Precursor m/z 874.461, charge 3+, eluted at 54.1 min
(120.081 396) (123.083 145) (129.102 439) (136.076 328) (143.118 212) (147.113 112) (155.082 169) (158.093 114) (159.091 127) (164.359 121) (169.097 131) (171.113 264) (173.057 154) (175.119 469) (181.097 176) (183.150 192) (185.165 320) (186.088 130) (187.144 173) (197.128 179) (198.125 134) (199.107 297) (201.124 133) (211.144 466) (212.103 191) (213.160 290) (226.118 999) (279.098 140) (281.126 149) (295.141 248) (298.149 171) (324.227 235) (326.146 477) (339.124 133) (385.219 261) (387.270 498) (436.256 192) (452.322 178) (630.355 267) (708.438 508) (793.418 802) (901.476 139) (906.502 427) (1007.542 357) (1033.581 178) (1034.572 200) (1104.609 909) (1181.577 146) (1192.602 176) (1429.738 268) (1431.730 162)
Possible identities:
  DGSPQPLLKAGGAPGGNPTLYQDLVR | fairly confident
Elemental formula: C115H185N33O37; Intensity explained: 50%; Cleavages seen: 9 of 25; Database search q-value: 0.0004; Order not fixed by the main ion series: D1-G2, S3-A10, G11-A13, P14-N17, P18-T19, Q22-D23, L24-V25
Fragment ions: 136.076 Y immonium, 158.093 y1-NH3+, 173.057 b2+, 175.119 y1+, 186.088 int(AGG), 212.103 int(PGG), 226.118 int(GAP), 324.227 int(PLL), 326.146 int(PGGN), 387.270 y3+, 436.256 int(PQPL), 452.322 int(PLLK), 630.355 y5+, 793.418 y6+, 906.502 y7+, 1007.542 b10+, 1104.609 y9+, 1429.738 y13+

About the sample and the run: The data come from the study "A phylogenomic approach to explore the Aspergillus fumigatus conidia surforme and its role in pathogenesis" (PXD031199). Recorded for this sample: material: conidial surface peptides (trypsin shaving); medium: potato dextrose agar. The peptides result from digestion with trypsin. Data were collected on Q Exactive HF.